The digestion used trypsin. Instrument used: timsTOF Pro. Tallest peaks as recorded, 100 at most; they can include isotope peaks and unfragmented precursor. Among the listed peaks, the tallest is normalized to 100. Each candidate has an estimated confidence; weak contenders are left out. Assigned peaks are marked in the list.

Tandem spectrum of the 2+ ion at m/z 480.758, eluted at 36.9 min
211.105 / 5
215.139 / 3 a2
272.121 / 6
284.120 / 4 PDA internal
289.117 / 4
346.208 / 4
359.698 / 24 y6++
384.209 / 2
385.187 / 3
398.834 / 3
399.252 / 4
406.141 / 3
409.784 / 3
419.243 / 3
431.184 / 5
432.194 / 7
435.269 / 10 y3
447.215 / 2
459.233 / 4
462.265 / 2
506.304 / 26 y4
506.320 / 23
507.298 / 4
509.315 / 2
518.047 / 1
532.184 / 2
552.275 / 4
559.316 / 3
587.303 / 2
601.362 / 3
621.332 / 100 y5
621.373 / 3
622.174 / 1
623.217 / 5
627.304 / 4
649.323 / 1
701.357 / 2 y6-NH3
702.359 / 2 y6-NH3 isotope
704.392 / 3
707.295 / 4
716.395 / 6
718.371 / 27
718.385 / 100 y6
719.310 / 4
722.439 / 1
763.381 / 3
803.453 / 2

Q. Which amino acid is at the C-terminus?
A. Residue: arginine (R).

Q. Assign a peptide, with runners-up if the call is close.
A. ELPDAFLR 98%

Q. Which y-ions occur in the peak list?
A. y3, y4, y5 and y6.

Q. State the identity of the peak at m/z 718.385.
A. m/z 718.385, ion y6, the last 6 residues (PDAFLR), charge 1+.

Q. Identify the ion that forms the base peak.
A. At m/z 718.385: y6, corresponding to the last 6 residues (PDAFLR), charge 1+.